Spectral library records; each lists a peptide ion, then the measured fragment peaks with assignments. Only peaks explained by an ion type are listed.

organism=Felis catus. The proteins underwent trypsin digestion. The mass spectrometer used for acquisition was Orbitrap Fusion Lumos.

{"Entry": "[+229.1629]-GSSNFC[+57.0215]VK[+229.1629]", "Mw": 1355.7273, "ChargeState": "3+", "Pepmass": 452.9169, "mzs": [120.080, 133.043, 230.170, 359.249, 374.223, 376.275, 443.245, 461.255, 475.343, 547.303, 575.297, 635.373, 694.371, 722.366], "intensities": [63, 12, 49, 6, 11, 100, 9, 28, 69, 18, 92, 32, 22, 19], "ann": ["F immonium", "C(cam) immonium", "intact tag", "y1-NH3", "b2", "y1", "b3-H2O", "b3", "y2", "a4", "b4", "y3", "a5", "b5"]}
Posterior probability: 0.99

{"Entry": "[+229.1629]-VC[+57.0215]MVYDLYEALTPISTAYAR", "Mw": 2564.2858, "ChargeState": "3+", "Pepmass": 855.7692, "mzs": [136.075, 175.118, 183.148, 185.128, 211.143, 215.138, 230.170, 246.155, 249.159, 265.117, 277.154, 279.097, 286.175, 293.112, 298.175, 329.238, 364.149, 378.164, 392.182, 409.218, 439.741, 470.260, 480.256, 489.268, 581.302, 592.314, 620.309, 668.335, 691.381, 719.377, 781.419, 860.462, 861.446, 878.471, 882.440, 961.509, 979.519, 997.466, 1074.592, 1082.557, 1092.602, 1110.550, 1145.628, 1163.638, 1273.611, 1274.666, 1292.680, 1402.655, 1437.727, 1455.743, 1473.691], "intensities": [37, 6, 6, 1, 3, 3, 2, 2, 2, 3, 2, 12, 2, 13, 2, 4, 2, 2, 2, 1, 2, 2, 2, 7, 3, 2, 18, 15, 3, 40, 6, 2, 2, 84, 10, 2, 30, 100, 4, 2, 16, 59, 5, 11, 7, 4, 7, 6, 1, 2, 5], "ann": ["Y immonium", "y1", "PI-CO internal", "AL internal", "PI internal", "LT internal", "intact tag", "y2", "LY-CO internal", "YE-CO internal", "LY internal", "YD internal", "ALT internal", "YE internal", "PIS internal", "b1", "YEA internal", "VYD internal", "YDL internal", "y3", "y8++", "PISTA internal", "y4", "b2", "y5", "a3", "b3", "y6", "a4", "b4", "y7", "y8-H2O", "y8-NH3", "y8", "b5", "y9-H2O", "y9", "b6", "y10-H2O", "a7", "y10", "b7", "y11-H2O", "y11", "b8", "y12-H2O", "y12", "b9", "y13-H2O", "y13", "b10"]}
Posterior probability: 0.99